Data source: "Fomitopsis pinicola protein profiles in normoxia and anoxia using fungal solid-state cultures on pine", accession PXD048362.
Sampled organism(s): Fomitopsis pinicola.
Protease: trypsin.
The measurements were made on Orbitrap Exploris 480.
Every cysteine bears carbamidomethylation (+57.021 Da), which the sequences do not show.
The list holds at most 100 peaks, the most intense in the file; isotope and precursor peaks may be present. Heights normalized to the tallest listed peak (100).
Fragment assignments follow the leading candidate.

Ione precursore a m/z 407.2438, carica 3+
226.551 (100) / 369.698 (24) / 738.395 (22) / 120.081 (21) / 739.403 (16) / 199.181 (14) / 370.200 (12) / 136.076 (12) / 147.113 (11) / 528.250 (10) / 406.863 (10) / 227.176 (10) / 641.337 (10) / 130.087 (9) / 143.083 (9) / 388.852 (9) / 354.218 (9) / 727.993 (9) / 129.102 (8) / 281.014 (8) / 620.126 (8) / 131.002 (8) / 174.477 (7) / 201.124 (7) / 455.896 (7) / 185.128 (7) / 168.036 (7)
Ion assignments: y4 528.250, y5 641.337, y6 738.395, y6++ 369.698, b2 143.083, y6++ isotope 370.200, y6 isotope 739.403
Candidate: AALLLPLDTHR [0.90]
Elemental formula: C55H94N16O15 | Calculated mass: 1218.7085 Da | Cleavages seen: 4 of 10 | From protein: VPS9 domain-containing protein (FOMPIDRAFT_1035677, S8EDJ8) | Precursor neutral mass: 1218.710 Da | Residues the ladder does not order: D8-R11